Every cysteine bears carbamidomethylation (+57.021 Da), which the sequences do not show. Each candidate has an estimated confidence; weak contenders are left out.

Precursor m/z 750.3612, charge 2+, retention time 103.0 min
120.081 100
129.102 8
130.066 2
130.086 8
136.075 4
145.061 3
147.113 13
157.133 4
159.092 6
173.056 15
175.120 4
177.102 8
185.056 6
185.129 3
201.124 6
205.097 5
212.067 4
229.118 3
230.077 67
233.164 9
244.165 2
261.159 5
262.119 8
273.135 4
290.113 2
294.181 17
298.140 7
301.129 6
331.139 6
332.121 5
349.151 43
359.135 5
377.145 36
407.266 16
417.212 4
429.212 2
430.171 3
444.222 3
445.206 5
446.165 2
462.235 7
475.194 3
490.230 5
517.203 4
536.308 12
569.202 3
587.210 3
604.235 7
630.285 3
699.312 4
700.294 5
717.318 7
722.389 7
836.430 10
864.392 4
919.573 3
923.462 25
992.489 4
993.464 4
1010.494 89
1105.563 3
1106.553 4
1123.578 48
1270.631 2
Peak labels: 147.113 -> y1 +K, 294.181 -> y2 +F, 407.266 -> y3 +L, 536.308 -> y4 +E, 722.389 -> y5 +W, 836.430 -> y6 +N, 923.462 -> y7 +S, 462.235 -> y7++, 1010.494 -> y8 +S, 1123.578 -> y9 +L, 173.056 -> b2 +DG, 230.077 -> b3 +G, 377.145 -> b4 +F, 490.230 -> b5 +L, 129.102 -> y1-H2O, 130.086 -> y1-NH3, 992.489 -> y8-H2O, 993.464 -> y8-NH3, 1105.563 -> y9-H2O, 1106.553 -> y9-NH3, 212.067 -> b3-H2O, 359.135 -> b4-H2O, 145.061 -> a2, 349.151 -> a4, 177.102 -> int(GF-CO), 201.124 -> int(LS), 205.097 -> int(GF), 233.164 -> int(FL-CO), 261.159 -> int(FL), 262.119 -> int(GGF), 273.135 -> int(NW-CO), 301.129 -> int(NW), 429.212 -> int(WEL), 430.171 -> int(NWE), 475.194 -> int(SSNW), 517.203 -> int(SNWE), 120.081 -> F immonium, 159.092 -> W immonium
Interpretation: DGGFLSSNWELFK
P(correct): 99%
Modified residues: none; Elemental formula: C70H98N16O21; Theoretical neutral mass: 1498.7092 Da; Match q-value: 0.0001

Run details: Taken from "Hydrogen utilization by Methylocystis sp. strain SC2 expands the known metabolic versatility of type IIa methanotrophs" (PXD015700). organism=Methylocystis hydrogenophila. The sample: strain: SC2; material: cells. enzyme=trypsin. Tandem mass spectra were obtained on Q Exactive.